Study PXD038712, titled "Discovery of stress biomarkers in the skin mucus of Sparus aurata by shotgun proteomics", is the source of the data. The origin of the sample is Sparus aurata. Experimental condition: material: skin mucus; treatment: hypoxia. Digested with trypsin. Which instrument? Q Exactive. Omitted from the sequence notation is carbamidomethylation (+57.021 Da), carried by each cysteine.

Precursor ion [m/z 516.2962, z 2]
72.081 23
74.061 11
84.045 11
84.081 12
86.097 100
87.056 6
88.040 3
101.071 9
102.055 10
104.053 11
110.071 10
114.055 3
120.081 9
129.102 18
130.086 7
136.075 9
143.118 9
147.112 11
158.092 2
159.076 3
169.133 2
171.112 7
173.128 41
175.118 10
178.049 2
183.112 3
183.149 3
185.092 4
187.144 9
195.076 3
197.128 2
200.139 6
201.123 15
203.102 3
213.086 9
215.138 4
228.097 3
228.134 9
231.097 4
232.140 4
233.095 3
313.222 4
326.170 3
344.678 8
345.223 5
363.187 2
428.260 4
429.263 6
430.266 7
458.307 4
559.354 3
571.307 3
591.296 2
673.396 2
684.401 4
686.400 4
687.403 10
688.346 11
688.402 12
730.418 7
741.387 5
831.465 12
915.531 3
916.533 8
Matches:
1. SLTGNTILGR 0.99
Modifications: none
Chemical formula: C43H78N14O15
Calculated mass: 1030.5771 Da
Share of listed intensity explained: 41%
Neutral mass: 1030.578 Da
Peaks accounted for:
m/z 175.118: y1
m/z 232.140: y2
m/z 345.223: y3
m/z 458.307: y4
m/z 559.354: y5
m/z 673.396: y6
m/z 730.418: y7
m/z 831.465: y8
m/z 201.123: b2
m/z 158.092: y1-NH3
m/z 183.112: b2-H2O
m/z 173.128: a2
m/z 74.061: imm. T
m/z 86.097: imm. L/I
m/z 87.056: imm. N